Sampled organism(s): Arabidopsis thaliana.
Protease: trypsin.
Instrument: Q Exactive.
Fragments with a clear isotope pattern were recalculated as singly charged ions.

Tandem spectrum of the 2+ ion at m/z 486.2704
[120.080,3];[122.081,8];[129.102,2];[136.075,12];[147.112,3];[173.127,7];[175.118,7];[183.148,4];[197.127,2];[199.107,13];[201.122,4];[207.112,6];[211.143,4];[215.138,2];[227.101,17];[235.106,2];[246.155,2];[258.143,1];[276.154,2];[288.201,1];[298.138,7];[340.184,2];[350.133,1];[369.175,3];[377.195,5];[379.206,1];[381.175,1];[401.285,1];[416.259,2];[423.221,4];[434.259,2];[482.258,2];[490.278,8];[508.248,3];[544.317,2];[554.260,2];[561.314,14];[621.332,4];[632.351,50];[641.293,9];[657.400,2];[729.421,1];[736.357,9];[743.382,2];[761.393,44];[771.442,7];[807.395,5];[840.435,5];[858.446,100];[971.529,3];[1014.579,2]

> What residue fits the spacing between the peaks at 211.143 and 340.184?
The gap is 129.041, which matches glutamate (E), residue mass 129.043.

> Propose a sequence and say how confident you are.
IPEAALMAR, almost certain

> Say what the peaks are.
y1 +R (175.118) | y2 +A (246.155) | y3 +M (377.195) | y4 +L (490.278) | y5 +A (561.314) | y6 +A (632.351) | y7 +E (761.393) | y8 +P (858.446) | b2 +IP (211.143) | b3 +E (340.184) | b5 +AA (482.258) | y7-H2O (743.382) | y8-H2O (840.435) | a2 (183.148) | parent (971.529) | PE-CO internal (199.107) | PE internal (227.101) | PEA internal (298.138) | PEAA internal (369.175)

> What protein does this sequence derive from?
Coatomer subunit beta'-1 (At1g79990, Q9CAA0), residues 751 to 759 (shared; other genes: 10).

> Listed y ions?
y1, y2, y3, y4, y5, y6, y7 and y8.

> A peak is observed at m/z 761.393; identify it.
m/z 761.393 is assigned as y7, that is, the last 7 residues (EAALMAR), charge 1+.

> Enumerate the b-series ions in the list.
b2, b3 and b5.